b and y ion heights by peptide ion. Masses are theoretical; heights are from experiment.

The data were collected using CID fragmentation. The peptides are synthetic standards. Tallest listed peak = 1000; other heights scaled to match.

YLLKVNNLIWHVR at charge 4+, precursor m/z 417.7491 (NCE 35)
(175.119 18) "y1", (206.127 5) "y3++", (237.475 1) "y5+++", (274.187 8) "y2"
(275.169 4) "y6+++", (277.155 73) "b2", (299.166 26) "y4++", (313.184 2) "y7+++"
(351.198 4) "y8+++", (355.708 34) "y5++", (366.226 8) "b6++", (390.239 23) "b3"
(411.246 31) "y3", (412.250 8) "y6++", (423.248 2) "b7++", (426.919 21) "y10+++"
(464.614 1000) "y11+++", (469.272 23) "y7++", (479.790 5) "b8++", (502.309 235) "y12+++"
(518.334 4) "b4", (526.293 14) "y8++", (536.332 2) "b9++", (575.828 78) "y9++"
(597.326 68) "y4", (617.402 2) "b5", (629.371 1) "b10++", (639.875 18) "y10++"
(696.417 2) "y11++", (710.410 13) "y5", (731.445 1) "b6", (823.494 1) "y6"
(845.488 4) "b7", (937.537 1) "y7", (958.572 1) "b8", (1071.656 1) "b9"

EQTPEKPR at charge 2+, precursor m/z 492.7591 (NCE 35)
(175.119 63) "y1", (258.108 87) "b2", (265.158 16) "y4++", (272.172 332) "y2"
(313.685 214) "y5++", (357.177 42) "b6++", (359.156 171) "b3", (400.267 276) "y3"
(405.703 20) "b7++", (428.238 115) "y7++", (456.209 236) "b4", (585.251 58) "b5"
(626.362 1000) "y5", (713.346 40) "b6", (727.410 337) "y6", (810.399 108) "b7"
(855.468 125) "y7"

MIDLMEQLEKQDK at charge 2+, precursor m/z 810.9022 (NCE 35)
(245.132 36) "b2", (262.140 64) "y2", (360.159 437) "b3", (390.198 135) "y3"
(473.243 81) "b4", (509.264 41) "y8++", (518.293 460) "y4", (574.784 56) "y9++"
(604.283 106) "b5", (616.307 31) "b10++", (631.326 605) "y10++", (647.336 307) "y5"
(680.336 119) "b11++", (688.840 1000) "y11++", (733.326 93) "b6", (745.382 208) "y12++"
(760.420 318) "y6", (861.384 128) "b7", (888.479 224) "y7", (974.469 124) "b8"
(1017.521 685) "y8", (1103.511 210) "b9", (1148.562 558) "y9", (1231.606 84) "b10"
(1261.646 172) "y10", (1359.665 197) "b11", (1376.673 234) "y11", (1474.692 313) "b12"

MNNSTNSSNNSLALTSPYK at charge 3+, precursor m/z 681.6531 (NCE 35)
(246.091 183) "b2", (298.158 62) "y5++", (310.176 87) "y2", (360.134 62) "b3"
(390.219 157) "y7++", (407.229 222) "y3", (447.166 155) "b4", (490.277 240) "y9++"
(494.261 164) "y4", (547.298 141) "y10++", (548.213 431) "b5", (595.309 513) "y5"
(604.320 221) "y11++", (647.836 325) "y12++", (662.256 188) "b6", (691.352 189) "y13++"
(708.393 376) "y6", (748.373 286) "y14++", (749.288 84) "b7", (779.430 762) "y7"
(798.897 501) "y15++", (836.320 43) "b8", (892.514 301) "y8", (899.434 1000) "y17++"
(950.363 106) "b9", (956.456 190) "y18++", (979.546 111) "y9", (1064.406 120) "b10"
(1093.589 24) "y10", (1151.438 146) "b11", (1207.632 8) "y11", (1335.559 29) "b13"

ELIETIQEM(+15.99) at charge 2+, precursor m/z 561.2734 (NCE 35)
(166.053 100) "y1", (243.134 131) "b2", (295.096 181) "y2", (356.218 99) "b3"
(423.154 1000) "y3", (485.261 182) "b4", (536.238 717) "y4", (586.308 281) "b5"
(637.286 275) "y5", (699.392 571) "b6", (766.329 169) "y6", (827.451 218) "b7"
(879.413 90) "y7", (956.494 261) "b8", (992.497 8) "y8"

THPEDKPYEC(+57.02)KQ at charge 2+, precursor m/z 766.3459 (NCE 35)
(239.114 199) "b2", (275.171 13) "y2", (336.167 10) "b3", (412.684 1) "y6++"
(435.202 72) "y3", (465.209 31) "b4", (476.731 2) "y7++", (484.727 2) "b8++"
(534.245 7) "y8++", (549.249 3) "b9++", (564.245 17) "y4", (580.236 166) "b5"
(629.264 53) "b10++", (647.293 759) "y10++", (693.311 479) "b11++", (708.331 111) "b6"
(715.822 64) "y11++", (727.308 18) "y5", (805.384 2) "b7", (824.361 142) "y6"
(952.456 214) "y7", (968.447 29) "b8", (1067.483 52) "y8", (1097.490 86) "b9"
(1196.525 15) "y9", (1257.521 30) "b10", (1293.578 1000) "y10", (1385.615 17) "b11"

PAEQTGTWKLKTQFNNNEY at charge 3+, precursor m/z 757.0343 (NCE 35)
(298.140 60) "b3", (311.124 23) "y2", (425.167 23) "y3", (426.198 72) "b4"
(500.248 38) "b9++", (527.246 61) "b5", (539.210 36) "y4", (556.790 79) "b10++"
(579.265 16) "y9++", (584.267 30) "b6", (620.838 238) "b11++", (653.253 284) "y5"
(671.362 85) "b12++", (685.315 854) "b7", (699.854 53) "y11++", (735.391 289) "b13++"
(792.894 29) "y12++", (800.321 123) "y6", (808.925 279) "b14++", (843.418 37) "y13++"
(865.947 216) "b15++", (871.394 228) "b8", (871.928 228) "y14++", (922.452 330) "y15++"
(922.968 330) "b16++", (928.380 30) "y7", (979.990 615) "b17++", (986.482 182) "y16++"
(999.489 56) "b9", (1029.427 80) "y8", (1044.511 1000) "b18++", (1051.003 590) "y17++"
(1086.521 282) "y18++", (1112.573 38) "b10", (1157.522 49) "y9", (1240.668 19) "b11"
(1270.606 40) "y10", (1398.701 3) "y11", (1469.775 6) "b13"

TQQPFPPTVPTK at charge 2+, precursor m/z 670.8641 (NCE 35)
(230.114 65) "b2", (248.160 11) "y2", (345.213 150) "y3", (358.172 121) "b3"
(370.221 52) "y7++", (443.755 38) "y8++", (444.282 139) "y4", (455.225 25) "b4"
(492.282 50) "y9++", (545.329 24) "y5", (556.311 470) "y10++", (602.293 144) "b5"
(620.340 92) "y11++", (642.382 188) "y6", (699.346 49) "b6", (739.435 348) "y7"
(796.399 20) "b7", (886.503 54) "y8", (897.446 37) "b8", (983.556 1000) "y9"
(996.515 184) "b9", (1093.568 11) "b10", (1111.615 142) "y10", (1194.615 41) "b11"
(1239.673 1) "y11"